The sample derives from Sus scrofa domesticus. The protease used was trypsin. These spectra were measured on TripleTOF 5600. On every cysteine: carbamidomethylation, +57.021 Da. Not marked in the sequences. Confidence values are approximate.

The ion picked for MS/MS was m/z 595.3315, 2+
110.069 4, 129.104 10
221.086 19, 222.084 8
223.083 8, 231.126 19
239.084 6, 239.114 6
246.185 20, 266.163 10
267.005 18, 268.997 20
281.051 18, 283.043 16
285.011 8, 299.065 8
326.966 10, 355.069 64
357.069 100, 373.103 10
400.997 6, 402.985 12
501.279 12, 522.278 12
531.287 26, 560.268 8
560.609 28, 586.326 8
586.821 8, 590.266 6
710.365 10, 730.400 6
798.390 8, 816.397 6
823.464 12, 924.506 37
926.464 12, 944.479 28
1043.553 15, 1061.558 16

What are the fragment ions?
246.185 [y2] | 710.365 [y6] | 823.464 [y7] | 924.506 [y8] | 1061.558 [y9] | 531.287 [y9^2+] | 266.163 [b2] | 730.400 [b6] | 944.479 [b8] | 1043.553 [b9] | 522.278 [b9^2+] | 129.104 [y1-H2O] | 926.464 [b8-H2O] | 586.326 [precursor-H2O^2+] | 586.821 [precursor-NH3^2+] | 110.069 [H immonium]

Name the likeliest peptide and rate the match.
KHTLSYVDVK (99%)

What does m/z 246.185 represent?
m/z 246.185 is y2: the last 2 residues (VK), charge 1+.

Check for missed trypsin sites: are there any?
1 missed, following K1.

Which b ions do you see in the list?
b2, b6, b8 and b9.

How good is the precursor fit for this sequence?
Using the theoretical m/z of 595.3324, one obtains an error of -1.5 ppm.